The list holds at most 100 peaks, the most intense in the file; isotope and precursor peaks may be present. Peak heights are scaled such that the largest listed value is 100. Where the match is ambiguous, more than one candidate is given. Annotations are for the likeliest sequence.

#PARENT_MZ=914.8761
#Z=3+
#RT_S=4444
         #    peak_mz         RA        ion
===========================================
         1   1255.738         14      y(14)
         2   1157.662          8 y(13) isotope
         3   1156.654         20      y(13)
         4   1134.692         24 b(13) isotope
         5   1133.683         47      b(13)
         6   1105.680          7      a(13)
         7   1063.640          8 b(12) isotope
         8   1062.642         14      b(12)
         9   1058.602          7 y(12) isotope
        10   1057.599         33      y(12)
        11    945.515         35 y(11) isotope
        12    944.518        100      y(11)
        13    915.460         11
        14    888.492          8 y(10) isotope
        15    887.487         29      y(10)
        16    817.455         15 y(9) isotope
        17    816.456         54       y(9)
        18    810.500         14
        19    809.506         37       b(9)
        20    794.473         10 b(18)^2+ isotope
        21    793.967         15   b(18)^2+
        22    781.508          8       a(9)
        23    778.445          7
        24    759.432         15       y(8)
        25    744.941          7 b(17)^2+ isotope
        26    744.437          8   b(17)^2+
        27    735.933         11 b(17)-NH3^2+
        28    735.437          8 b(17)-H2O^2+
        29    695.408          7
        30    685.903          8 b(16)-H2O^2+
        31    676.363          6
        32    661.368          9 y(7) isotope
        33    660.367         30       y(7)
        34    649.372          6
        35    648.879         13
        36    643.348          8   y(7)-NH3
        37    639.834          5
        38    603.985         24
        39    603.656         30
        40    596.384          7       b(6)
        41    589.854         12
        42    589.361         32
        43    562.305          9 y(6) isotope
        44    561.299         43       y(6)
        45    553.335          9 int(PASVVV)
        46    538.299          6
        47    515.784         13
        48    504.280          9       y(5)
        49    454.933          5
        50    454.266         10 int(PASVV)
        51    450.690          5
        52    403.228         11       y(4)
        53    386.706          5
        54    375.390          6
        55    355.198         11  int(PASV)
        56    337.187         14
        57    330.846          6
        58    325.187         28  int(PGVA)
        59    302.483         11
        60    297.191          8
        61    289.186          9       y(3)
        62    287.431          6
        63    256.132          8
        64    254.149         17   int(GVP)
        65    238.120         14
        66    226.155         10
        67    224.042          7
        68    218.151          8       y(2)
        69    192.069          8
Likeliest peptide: GRGVLLGGVPGVAPASVVVLGAGVVGTNAAK
Est. probability: 99%
Modified residues: none
Calculated monoisotopic mass: 2741.5916 Da
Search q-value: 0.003
Protein: Alanine dehydrogenase (DFE_2699, A0A2Z6B1S4)
Protein's organism: Desulfovibrio ferrophilus
Cleavage: one end was not made by the enzyme

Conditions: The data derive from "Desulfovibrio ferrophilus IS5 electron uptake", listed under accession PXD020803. Organism of origin: Desulfovibrio ferrophilus. Conditions of this sample: strain: IS5; material: whole cells. Digestion was done with trypsin. Measured on Q Exactive HF.